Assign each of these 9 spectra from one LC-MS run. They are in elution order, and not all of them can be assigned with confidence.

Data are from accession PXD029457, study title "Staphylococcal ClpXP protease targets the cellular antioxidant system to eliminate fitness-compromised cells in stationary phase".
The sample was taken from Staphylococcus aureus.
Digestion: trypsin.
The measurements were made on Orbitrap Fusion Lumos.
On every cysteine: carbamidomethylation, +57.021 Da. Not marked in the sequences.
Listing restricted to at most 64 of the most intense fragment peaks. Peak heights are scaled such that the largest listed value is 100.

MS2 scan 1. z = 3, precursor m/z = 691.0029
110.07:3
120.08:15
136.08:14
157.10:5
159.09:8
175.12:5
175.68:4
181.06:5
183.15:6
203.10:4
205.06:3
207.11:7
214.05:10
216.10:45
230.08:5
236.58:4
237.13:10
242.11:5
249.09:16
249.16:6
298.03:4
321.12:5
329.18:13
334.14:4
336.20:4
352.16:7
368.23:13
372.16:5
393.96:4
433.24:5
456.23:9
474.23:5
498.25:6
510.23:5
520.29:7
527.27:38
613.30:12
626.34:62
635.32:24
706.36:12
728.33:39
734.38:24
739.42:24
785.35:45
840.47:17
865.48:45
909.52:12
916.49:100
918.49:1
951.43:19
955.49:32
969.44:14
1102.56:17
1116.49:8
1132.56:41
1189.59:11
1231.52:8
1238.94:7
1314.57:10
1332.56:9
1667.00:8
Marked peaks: y1 +R 175.12, y4 +SGH 456.23, y5 +A 527.27, y6 +V 626.34, y7 +I 739.42, y8 +T 840.47, y9 +D 955.49, y10 +F 1102.56, y11 +S 1189.59, b3 +M[Oxidation]LE[Dehydrated] 372.16, b6 +LGA 613.30, b7 +D 728.33, b8 +G 785.35, b10 +PS 969.44, b11 +F 1116.49, b12 +D 1231.52, b13 +T 1332.56, y12-NH3++ 635.32, b10-H2O 951.43, b13-H2O 1314.57, internal-ASG 216.10, internal-GPS 242.11, imm. H 110.07, imm. F 120.08
Best hit: M[Oxidation]LE[Dehydrated]LGADGPSFDTIVASGHR (confidence 75%); or M[Oxidation]LELGAD[Dehydrated]GPSFDTIVASGHR (confidence 15%)
These differ only in where the modification sits.

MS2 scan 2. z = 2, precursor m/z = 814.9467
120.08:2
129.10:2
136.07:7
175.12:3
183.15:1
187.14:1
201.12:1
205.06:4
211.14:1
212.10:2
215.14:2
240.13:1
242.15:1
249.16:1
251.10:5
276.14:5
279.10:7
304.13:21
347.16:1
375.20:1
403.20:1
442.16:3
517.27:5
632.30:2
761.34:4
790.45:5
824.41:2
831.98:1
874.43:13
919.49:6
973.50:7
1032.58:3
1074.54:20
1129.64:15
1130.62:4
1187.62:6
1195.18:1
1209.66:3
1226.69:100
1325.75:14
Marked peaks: y1 +R 175.12, y7 790.45, y8 +E 919.49, y9 +I 1032.58, y10 +P 1129.64, y11 +P 1226.69, y12 +V 1325.75, b2 +M[Oxidation]G 205.06, b3 +V 304.13, b4 +V 403.20, y11-NH3 1209.66, b3-CH4SO 240.13, a3 276.14, a4 375.20, internal-PI-CO 183.15, internal-PI 211.14, internal-LQ 242.15, imm. F 120.08
Best hit: M[Oxidation]GVVPPIEGFLQGLR (confidence 99%)
Chemical formula: C74H121N19O20S; Bond coverage: 8 of 14

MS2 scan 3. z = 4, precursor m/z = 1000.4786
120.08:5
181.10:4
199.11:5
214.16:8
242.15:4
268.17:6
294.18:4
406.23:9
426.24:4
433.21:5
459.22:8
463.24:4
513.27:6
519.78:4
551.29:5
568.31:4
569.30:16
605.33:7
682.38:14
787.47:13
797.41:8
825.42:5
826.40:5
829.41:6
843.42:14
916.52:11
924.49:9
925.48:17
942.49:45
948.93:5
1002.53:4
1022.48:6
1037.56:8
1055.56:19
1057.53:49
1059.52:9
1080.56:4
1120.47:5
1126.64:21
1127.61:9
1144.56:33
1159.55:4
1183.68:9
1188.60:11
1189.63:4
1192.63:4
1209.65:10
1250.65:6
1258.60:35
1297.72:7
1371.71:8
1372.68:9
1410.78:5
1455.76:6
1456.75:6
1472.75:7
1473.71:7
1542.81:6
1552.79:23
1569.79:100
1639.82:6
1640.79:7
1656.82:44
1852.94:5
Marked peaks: y7 787.47, y8 +E 916.52, y10 +PL 1126.64, y11 +G 1183.68, y12 +N 1297.72, y14 +GT 1455.76, y15 +S 1542.81, b4 433.21, y23-H2O++ 1258.60, imm. F 120.08, y14 iso1 1456.75
Best hit: FVDAIQDEWNM[Oxidation]VDPEFPNYESGTNGPLESDLLLAR picked at isotope +1 (confidence 45%)

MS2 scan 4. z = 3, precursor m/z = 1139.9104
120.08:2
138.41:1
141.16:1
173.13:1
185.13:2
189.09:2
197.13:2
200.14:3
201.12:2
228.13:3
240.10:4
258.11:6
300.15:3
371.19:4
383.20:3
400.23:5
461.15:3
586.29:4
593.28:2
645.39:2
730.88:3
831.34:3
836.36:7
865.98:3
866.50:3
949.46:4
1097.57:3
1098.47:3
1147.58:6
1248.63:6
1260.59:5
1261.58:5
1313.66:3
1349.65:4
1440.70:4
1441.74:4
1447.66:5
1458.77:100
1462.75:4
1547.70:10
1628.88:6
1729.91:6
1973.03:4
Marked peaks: y5 593.28, y7 +NE 836.36, y8 +I 949.46, y9 +K[Butyryl] 1147.58, y10 +T 1248.63, y12 +PL 1458.77, y14 +GI 1628.88, y15 +T 1729.91, y17 +GW 1973.03, b2 +ST 189.09, b12 1261.58, y12-NH3 1441.74, y26-H2O++ 1462.75, b3-H2O 258.11, b4-H2O 371.19, b8-H2O 831.34, internal-SL-CO 173.13, internal-IA 185.13, internal-IN-CO 200.14, internal-SL 201.12, internal-IN 228.13, internal-DIA 300.15, internal-SEED 461.15
Best hit: STSLSEEDIAEVIAGWTGIPLTK[Butyryl]INETESEK (confidence 40%)

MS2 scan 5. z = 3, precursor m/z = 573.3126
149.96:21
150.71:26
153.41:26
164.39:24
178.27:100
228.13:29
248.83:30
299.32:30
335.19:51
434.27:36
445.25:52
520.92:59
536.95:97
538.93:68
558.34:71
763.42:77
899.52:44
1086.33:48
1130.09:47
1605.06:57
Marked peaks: y3 +TSK 335.19, y4 +V 434.27, y7 +DTI 763.42, b3 +GAV 228.13
Best hit: GAVDTVIDAIDTIVTSK (confidence 90%)
Chemical formula: C74H128N18O28; Bond coverage: 4 of 16

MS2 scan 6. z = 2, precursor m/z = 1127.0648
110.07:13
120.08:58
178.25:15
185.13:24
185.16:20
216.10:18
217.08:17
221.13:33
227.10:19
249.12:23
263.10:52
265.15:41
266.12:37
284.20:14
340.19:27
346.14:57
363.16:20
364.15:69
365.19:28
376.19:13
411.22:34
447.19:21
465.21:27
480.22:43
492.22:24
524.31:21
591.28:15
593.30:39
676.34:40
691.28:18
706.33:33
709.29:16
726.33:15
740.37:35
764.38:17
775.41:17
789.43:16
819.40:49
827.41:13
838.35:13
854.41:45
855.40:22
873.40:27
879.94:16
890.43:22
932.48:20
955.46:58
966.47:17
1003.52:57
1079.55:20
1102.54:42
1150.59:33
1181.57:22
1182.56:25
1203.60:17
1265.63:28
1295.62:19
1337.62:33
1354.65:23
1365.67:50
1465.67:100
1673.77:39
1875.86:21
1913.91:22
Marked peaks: y2 +VF 265.15, b2 +FD 263.10, b3 +T 364.15, b11 1337.62, b12 +Q 1465.67, b16 1875.86, b3-H2O 346.14, b6-NH3 709.29, b10-H2O 1182.56, b14-H2O 1673.77, internal-AIV 284.20, internal-PEL 340.19, internal-FTN 363.16, internal-VHQ 365.19, internal-FLD 376.19, internal-PELA 411.22, internal-DVHQ 480.22, internal-HQPE 492.22, internal-PELAI 524.31, imm. H 110.07, imm. F 120.08
Best hit: FDTFTNFLDVHQPELAIVF (confidence 90%)
Chemical formula: C108H153N23O30; Bond coverage: 6 of 18

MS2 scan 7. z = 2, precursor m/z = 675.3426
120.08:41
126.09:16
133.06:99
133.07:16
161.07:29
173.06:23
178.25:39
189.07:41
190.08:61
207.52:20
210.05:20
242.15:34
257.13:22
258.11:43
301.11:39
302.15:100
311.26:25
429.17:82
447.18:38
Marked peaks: y1 +N 133.06, y2 +G 190.08, y4 +QE 447.18, b2 +GM 189.07, b3 +L 302.15, y2-NH3 173.06, y3-H2O 301.11, y4-H2O 429.17, a2 161.07, internal-IQ 242.15, internal-QE 258.11, imm. F 120.08
Best hit: GMLFLDLIQEGN (confidence 90%)
Chemical formula: C60H96N14O19S; Bond coverage: 5 of 11

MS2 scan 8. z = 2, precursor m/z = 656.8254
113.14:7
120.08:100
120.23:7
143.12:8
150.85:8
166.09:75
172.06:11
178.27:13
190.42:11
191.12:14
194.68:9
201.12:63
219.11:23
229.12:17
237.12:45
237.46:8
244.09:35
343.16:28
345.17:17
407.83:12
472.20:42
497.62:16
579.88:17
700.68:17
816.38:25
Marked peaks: y1 +F 166.09, y2 +A 237.12, b2 +DI 229.12, b3 +N 343.16, b4 +E 472.20, b8 816.38, y2-H2O 219.11, a2 201.12, internal-NE 244.09, internal-ISSG 345.17, imm. F 120.08
Best hit: DINEISSGIFAF (confidence 99%)
Chemical formula: C60H89N13O20; Bond coverage: 6 of 11

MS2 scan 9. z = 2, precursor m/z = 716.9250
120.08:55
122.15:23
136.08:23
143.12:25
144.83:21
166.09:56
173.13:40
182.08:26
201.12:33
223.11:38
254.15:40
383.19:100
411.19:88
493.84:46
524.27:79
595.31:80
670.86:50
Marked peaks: y1 +F 166.09, y2 +G 223.11, b2 +SI 201.12, a2 173.13, imm. F 120.08
Best hit: SIGVASVLVGTLIGF (confidence 55%)